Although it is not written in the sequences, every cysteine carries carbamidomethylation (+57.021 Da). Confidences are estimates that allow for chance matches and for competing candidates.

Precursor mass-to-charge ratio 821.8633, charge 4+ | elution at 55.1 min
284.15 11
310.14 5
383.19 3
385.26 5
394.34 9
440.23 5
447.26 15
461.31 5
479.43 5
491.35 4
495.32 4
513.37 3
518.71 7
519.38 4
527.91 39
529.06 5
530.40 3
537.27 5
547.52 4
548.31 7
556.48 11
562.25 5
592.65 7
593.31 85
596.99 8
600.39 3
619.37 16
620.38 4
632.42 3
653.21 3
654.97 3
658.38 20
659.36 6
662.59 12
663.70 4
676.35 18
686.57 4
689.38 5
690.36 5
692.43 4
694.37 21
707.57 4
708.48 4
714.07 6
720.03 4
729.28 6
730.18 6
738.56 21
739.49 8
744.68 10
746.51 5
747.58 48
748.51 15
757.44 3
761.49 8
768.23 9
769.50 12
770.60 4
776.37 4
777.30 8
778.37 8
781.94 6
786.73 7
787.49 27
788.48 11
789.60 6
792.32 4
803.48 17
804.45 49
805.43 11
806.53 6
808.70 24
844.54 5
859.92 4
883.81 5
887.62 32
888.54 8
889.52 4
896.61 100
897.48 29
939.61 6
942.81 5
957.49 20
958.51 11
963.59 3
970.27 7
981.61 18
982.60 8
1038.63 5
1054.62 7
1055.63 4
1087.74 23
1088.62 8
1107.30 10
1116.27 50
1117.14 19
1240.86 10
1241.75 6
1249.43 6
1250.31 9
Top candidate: GPAGP(+15.99)P(+15.99)GGP(+15.99)GDKGDPGEDGQP(+15.99)GPDGPP(+15.99)GPAGTTGQR (less likely, 20%); alternatively GP(+15.99)AGPP(+15.99)GGP(+15.99)GDKGDPGEDGQP(+15.99)GPDGPP(+15.99)GPAGTTGQR (less likely, 20%); alternatively GPAGP(+15.99)P(+15.99)GGPGDKGDP(+15.99)GEDGQP(+15.99)GPDGPP(+15.99)GPAGTTGQR (less likely, 15%); alternatively GP(+15.99)AGPP(+15.99)GGPGDKGDP(+15.99)GEDGQP(+15.99)GPDGPP(+15.99)GPAGTTGQR (less likely, 15%)
Neutral mass: 3283.424 Da
Fragment annotation, assuming the first: 394.34 y8++; 461.31 y4; 527.91 y11++; 548.31 b7-H2O; 556.48 y12++; 562.25 y5; 619.37 y6; 620.38 y6 isotope; 662.59 y14++; 747.58 y16++; 769.50 y8-H2O; 770.60 y8-H2O isotope; 787.49 y8; 788.48 y8 isotope; 844.54 y9; 887.62 b20-H2O++; 896.61 b20++; 957.49 y10; 958.51 y10 isotope; 981.61 b22++ or y21-H2O++; 1054.62 y11; 1055.63 y11 isotope; 1087.74 b24++ or y23-H2O++; 1116.27 b25++

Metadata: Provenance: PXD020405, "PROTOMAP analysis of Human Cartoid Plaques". Organism(s): Homo sapiens. Recorded for this sample: material: carotid atherosclerotic plaque tissue; clinical group: carotid atherosclerosis; method: SDS-PAGE in-gel tryptic digest, label-free LC-MS/MS; fraction: gel band 3. Protein digestion was performed with trypsin. Fragmented by CID. Fragment masses are of low resolution, good to about 0.5 m/z.